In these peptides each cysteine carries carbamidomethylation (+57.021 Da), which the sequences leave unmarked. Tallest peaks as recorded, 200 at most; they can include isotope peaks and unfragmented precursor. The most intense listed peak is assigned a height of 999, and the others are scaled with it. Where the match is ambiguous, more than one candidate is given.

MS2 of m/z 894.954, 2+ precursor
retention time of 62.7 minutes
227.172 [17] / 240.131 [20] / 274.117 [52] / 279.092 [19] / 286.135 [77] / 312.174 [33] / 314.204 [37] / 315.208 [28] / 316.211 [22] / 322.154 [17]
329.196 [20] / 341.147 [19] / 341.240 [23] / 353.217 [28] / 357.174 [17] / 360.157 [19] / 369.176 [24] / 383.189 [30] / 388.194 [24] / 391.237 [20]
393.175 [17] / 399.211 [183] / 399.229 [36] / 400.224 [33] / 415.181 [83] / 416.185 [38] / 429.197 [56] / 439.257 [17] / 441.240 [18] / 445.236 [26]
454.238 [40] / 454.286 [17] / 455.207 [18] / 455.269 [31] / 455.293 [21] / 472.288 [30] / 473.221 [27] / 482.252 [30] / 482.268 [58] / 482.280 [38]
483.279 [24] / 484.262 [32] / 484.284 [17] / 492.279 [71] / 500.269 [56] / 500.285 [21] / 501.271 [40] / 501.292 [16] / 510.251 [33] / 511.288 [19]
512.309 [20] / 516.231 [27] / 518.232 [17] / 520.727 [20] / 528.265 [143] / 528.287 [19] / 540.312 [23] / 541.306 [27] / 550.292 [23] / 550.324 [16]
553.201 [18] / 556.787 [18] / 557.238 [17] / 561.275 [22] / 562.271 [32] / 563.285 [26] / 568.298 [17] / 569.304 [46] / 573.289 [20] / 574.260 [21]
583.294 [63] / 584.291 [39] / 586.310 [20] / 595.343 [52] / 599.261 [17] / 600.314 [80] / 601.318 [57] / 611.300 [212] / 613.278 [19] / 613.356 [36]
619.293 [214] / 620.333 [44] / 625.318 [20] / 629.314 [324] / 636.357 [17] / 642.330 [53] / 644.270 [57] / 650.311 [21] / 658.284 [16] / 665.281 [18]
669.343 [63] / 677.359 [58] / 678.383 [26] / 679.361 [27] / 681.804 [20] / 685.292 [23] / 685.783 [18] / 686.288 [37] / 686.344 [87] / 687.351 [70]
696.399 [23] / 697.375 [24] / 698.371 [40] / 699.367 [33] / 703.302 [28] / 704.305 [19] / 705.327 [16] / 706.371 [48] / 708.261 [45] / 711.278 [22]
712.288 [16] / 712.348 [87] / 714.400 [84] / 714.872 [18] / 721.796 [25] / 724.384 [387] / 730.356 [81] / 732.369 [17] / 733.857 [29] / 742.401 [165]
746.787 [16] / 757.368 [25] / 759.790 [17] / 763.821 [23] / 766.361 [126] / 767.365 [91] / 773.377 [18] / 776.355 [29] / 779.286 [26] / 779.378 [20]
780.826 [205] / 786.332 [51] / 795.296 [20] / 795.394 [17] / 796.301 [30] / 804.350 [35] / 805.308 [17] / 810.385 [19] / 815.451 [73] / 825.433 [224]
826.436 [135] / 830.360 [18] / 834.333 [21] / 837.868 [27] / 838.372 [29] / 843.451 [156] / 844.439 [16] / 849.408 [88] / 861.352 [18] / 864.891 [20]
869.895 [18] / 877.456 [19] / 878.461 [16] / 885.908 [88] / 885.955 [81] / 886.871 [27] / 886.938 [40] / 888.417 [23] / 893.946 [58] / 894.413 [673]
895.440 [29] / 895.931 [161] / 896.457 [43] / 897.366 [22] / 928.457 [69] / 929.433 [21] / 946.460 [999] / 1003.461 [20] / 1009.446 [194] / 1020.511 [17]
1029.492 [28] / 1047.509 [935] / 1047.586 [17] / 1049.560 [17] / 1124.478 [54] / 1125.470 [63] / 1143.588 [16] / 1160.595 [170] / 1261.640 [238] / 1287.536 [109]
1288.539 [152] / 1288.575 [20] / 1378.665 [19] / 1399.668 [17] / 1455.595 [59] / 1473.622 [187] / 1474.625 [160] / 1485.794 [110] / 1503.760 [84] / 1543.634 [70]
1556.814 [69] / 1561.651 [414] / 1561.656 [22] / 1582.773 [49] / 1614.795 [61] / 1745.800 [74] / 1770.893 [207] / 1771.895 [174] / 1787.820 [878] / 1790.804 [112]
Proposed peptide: GVEIETITPGDGQTFPK 0.99
Elemental formula: C79H125N19O28
Theoretical neutral mass: 1787.8941 Da
Observed mass: 1787.893 Da
Residues whose order the peaks leave open: G1-E3, G10-D11, F15-K17
Peak annotations:
- y3, 391.237
- y4, 492.279
- y5, 620.333
- y6, 677.359
- y8, 849.408
- y9, 946.460
- y10, 1047.509
- y11, 1160.595
- y12, 1261.640
- y14, 1503.760
- b3, 286.135
- b4, 399.229
- b5, 528.265
- b6, 629.314
- b7, 742.401
- b8, 843.451
- y9-H2O, 928.457
- y9-NH3, 929.433
- y10-H2O, 1029.492
- y15-H2O, 1614.795
- b5-H2O, 510.251
- b6-H2O, 611.300
- b7-H2O, 724.384
- b8-H2O, 825.433
- a5, 500.269
- a6, 601.318
- a7, 714.400
- a8, 815.451
- p-H2O++, 885.955
- EIET internal, 473.221
- b8-H2O 13C, 826.436
Likely interfering peptide: LISWYDNEFGYSHR [z=2] - b3 314.204, y3 399.211, b4 500.285, y4 562.271, y5 619.293, y6 766.361, y8 1009.446, y9 1124.478, y10 1287.536, y11 1473.622

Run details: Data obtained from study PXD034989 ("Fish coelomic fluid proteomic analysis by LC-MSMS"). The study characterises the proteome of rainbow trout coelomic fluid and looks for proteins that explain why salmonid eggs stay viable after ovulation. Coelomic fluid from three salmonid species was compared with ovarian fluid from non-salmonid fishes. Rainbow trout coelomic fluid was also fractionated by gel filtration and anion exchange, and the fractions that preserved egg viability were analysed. Protease for the digest: trypsin. Instrument = timsTOF Pro.